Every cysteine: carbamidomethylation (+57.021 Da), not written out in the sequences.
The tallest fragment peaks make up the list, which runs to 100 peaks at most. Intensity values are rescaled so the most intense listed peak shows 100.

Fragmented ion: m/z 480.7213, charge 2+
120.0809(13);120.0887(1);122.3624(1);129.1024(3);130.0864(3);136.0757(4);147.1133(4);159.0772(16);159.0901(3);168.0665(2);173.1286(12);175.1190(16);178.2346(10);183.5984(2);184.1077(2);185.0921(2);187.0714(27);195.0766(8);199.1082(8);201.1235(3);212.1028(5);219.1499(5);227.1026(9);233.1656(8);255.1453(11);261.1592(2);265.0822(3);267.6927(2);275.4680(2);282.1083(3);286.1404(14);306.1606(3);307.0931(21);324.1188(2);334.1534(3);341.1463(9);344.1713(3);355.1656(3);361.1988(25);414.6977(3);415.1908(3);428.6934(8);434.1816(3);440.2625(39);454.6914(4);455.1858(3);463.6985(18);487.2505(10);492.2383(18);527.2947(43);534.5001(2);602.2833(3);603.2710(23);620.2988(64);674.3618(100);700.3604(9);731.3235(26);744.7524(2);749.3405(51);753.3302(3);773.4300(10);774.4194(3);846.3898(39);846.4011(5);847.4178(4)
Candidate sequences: {"NPEQMWR": 0.99}
Modifications: none | Elemental formula: C41H61N13O12S | Precursor error: -0.3 ppm | Matched intensity: 40% | Peptide ends: one end was not made by the enzyme | Order not fixed by the main ion series: none
Fragment ions: 159.09 is immonium W | 175.12 is y1 | 184.11 is a2 | 195.08 is b2-NH3 | 212.10 is b2 | 324.12 is b3-NH3 | 341.15 is b3 | 344.17 is y2-NH3 | 361.20 is y2 | 414.70 is y6-H2O++ | 415.19 is y6-NH3++ | 492.24 is y3 | 602.28 is y4-H2O | 603.27 is y4-NH3 | 620.30 is y4 | 731.32 is y5-H2O | 749.34 is y5 | 846.39 is y6

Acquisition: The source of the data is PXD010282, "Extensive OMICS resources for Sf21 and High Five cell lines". Organisms in this study: Spodoptera frugiperda and Trichoplusia ni. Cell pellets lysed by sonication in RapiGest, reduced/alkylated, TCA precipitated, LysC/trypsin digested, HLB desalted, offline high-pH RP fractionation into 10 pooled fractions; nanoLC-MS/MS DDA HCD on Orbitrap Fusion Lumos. Digest: trypsin. Fragment peaks have been charge-reduced to 1+ wherever their charge could be determined.